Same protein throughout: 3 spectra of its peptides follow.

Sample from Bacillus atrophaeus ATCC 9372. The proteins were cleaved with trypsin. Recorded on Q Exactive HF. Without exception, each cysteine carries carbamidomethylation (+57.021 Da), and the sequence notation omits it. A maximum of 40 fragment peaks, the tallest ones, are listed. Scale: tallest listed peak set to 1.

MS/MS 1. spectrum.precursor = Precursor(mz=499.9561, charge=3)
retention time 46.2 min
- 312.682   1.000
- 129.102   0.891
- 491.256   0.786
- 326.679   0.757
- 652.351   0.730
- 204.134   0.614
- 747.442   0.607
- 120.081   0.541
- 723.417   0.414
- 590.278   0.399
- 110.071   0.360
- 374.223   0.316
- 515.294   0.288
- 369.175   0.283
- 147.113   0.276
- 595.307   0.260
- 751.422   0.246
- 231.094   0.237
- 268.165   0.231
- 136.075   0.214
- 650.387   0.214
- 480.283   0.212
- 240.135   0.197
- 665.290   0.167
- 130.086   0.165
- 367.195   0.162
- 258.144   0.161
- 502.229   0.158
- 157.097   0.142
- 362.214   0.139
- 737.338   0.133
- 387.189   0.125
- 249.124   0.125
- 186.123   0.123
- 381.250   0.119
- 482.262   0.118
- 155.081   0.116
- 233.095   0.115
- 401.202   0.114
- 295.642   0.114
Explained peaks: 110.071 is H immonium, 129.102 is y1-18, 130.086 is y1-17, 136.075 is Y immonium, 147.113 is y1, 155.081 is int. PG, 186.123 is b3^2, 204.134 is y2, 268.165 is int. PGI, 326.679 is b6^2, 367.195 is y3, 374.223 is y7^2, 381.250 is int. PGII, 480.283 is y4, 515.294 is b5, 650.387 is y6, 652.351 is b6, 747.442 is y7, 751.422 is b7
Assignment: IRTSGHVPGIIYGK
Probability correct: 0.99

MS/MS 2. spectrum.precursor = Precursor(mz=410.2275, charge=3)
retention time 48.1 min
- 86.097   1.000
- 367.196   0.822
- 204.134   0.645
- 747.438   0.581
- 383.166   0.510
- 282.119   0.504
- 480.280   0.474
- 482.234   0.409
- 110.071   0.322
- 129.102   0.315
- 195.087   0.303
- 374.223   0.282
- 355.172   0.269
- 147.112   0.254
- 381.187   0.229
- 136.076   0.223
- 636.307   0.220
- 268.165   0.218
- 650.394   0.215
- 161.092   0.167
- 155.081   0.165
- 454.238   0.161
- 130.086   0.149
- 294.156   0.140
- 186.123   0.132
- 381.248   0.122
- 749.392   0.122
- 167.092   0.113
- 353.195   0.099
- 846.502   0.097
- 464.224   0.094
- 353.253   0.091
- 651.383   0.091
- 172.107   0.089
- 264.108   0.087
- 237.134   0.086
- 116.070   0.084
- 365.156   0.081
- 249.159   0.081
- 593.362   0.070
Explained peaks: 86.097 is L/I immonium, 110.071 is H immonium, 129.102 is y1-18, 130.086 is y1-17, 136.076 is Y immonium, 147.112 is y1, 155.081 is int. PG, 161.092 is a2, 167.092 is int. GH-28, 186.123 is y2-18, 195.087 is int. GH, 204.134 is y2, 237.134 is int. HV, 264.108 is int. SGH-18, 268.165 is int. PGI, 282.119 is int. SGH, 294.156 is int. GHV, 355.172 is a4, 365.156 is b4-18, 367.196 is y3, 374.223 is y7^2, 381.187 is int. SGHV, 381.248 is int. PGII, 383.166 is b4, 454.238 is a5, 464.224 is b5-18, 480.280 is y4, 482.234 is b5, 593.362 is y5, 636.307 is b7, 747.438 is y7, 749.392 is b8, 846.502 is y8
Assignment: TSGHVPGIIYGK
Probability correct: 0.99

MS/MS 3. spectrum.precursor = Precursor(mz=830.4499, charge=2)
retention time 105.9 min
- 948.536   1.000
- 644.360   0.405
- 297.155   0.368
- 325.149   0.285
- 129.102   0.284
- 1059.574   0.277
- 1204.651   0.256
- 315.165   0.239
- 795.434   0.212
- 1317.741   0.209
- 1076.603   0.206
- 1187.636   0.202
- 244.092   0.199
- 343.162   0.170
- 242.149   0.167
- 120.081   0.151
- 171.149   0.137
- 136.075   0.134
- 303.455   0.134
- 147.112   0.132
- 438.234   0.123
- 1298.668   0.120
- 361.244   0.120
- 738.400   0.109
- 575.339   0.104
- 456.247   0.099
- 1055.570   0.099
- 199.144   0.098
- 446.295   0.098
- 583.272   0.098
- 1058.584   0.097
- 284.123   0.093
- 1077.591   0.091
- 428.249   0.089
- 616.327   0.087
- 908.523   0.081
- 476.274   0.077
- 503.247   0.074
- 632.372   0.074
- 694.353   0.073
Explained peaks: 129.102 is y1-18, 136.075 is Y immonium, 147.112 is y1, 242.149 is int. LQ, 244.092 is b3, 315.165 is a4, 325.149 is b4-18, 343.162 is b4, 428.249 is a5, 438.234 is b5-18, 446.295 is y4, 456.247 is b5, 503.247 is int. PLYE, 575.339 is y5, 694.353 is b7-18, 738.400 is y6, 948.536 is y8, 1058.584 is y9-18, 1059.574 is y9-17, 1076.603 is y9, 1187.636 is y10-17, 1204.651 is y10, 1317.741 is y11
Assignment: EGGVLQQPLYELSVK
Probability correct: 0.99

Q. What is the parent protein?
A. Large ribosomal subunit protein bL25 (rplY, A0ABM5M3G2).

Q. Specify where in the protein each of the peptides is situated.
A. IRTSGHVPGIIYGK (20-33), TSGHVPGIIYGK (22-33), EGGVLQQPLYELSVK (116-130).

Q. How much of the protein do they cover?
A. Coverage by residue: 29 of 205 (14%).